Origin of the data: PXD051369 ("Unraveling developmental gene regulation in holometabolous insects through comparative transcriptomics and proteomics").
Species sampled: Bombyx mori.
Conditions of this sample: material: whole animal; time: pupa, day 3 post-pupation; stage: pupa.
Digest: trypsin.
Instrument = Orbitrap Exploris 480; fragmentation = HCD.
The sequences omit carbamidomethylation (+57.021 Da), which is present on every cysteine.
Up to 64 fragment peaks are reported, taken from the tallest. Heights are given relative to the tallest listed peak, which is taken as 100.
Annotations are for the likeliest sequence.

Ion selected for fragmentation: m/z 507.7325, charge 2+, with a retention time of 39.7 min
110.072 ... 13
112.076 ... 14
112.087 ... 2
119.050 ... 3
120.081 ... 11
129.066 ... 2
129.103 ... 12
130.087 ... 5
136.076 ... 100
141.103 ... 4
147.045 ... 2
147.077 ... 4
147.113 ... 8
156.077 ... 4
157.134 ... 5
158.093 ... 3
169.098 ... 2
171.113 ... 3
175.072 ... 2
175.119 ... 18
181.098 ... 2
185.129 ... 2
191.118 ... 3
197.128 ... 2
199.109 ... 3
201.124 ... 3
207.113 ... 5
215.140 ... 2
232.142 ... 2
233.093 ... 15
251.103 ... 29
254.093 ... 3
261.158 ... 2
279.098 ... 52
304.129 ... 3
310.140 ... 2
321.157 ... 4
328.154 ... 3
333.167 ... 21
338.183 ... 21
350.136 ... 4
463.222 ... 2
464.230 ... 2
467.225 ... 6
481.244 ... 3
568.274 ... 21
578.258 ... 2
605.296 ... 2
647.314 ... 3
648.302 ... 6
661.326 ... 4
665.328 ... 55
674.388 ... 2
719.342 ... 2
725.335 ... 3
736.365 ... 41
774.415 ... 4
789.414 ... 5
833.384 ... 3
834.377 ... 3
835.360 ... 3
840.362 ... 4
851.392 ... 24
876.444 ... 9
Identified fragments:
- y1, 175.119
- y2, 338.183
- y3, 467.225
- y4, 568.274
- y5, 665.328
- y5²⁺, 333.167
- y6, 736.365
- y7, 851.392
- b2, 279.098
- b3, 350.136
- y1-NH3, 158.093
- y2-NH3, 321.157
- y5-H2O, 647.314
- y5-NH3, 648.302
- y6-NH3, 719.342
- y7-H2O, 833.384
- a2, 251.103
- internal AP-CO, 141.103
- internal AP, 169.098
- internal PT-CO, 171.113
- internal PT-H2O, 181.098
- internal PT, 199.109
- internal PTE-H2O, 310.140
- internal PTE, 328.154
- imm(R-NH3), 112.087
- imm(Y), 136.076
Rank 1: YDAPTEYR (confident, 99%)
Calculated monoisotopic mass: 1013.4454 Da | Mass error: +4.9 ppm | Explained intensity: 72% | Cleavages seen: 7 of 7 | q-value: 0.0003 | Measured neutral mass: 1013.450 Da